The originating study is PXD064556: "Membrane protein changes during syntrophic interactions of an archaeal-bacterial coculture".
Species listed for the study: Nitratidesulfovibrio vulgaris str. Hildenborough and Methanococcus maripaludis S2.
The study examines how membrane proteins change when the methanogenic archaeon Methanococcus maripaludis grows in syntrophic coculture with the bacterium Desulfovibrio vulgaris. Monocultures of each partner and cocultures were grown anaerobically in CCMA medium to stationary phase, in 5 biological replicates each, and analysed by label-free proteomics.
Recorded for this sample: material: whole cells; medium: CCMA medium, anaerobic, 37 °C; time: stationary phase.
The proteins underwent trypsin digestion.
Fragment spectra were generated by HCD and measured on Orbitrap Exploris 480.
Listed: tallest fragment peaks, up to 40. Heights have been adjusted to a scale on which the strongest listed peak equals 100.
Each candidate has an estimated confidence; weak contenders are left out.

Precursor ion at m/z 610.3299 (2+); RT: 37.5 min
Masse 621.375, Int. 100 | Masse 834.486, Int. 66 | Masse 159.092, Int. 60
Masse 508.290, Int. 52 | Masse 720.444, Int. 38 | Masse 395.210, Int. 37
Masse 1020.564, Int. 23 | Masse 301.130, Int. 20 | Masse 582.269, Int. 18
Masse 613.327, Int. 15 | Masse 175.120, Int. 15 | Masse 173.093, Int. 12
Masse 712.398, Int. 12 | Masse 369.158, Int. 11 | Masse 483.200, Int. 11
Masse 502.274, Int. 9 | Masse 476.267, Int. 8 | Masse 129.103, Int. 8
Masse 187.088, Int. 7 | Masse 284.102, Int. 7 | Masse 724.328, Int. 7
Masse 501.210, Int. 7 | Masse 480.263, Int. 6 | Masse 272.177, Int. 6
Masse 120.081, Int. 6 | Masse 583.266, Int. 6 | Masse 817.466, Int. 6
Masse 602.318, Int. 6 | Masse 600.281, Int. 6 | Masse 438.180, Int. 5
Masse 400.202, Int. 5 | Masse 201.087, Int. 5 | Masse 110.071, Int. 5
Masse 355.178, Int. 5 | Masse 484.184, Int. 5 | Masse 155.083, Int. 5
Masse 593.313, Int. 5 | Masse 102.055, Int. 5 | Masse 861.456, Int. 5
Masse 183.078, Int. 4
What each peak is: 110.071 immonium H, 159.092 immonium W, 175.120 y1+, 476.267 y4+, 613.327 y5+, 712.398 y6+
Peptide: (-17.03)-QPWIVHGLMR, fairly confident, 90%
Precursor mass error: +9.9 ppm
Explained intensity: 18%
Protein's organism: Nitratidesulfovibrio vulgaris
Measured neutral mass: 1218.645 Da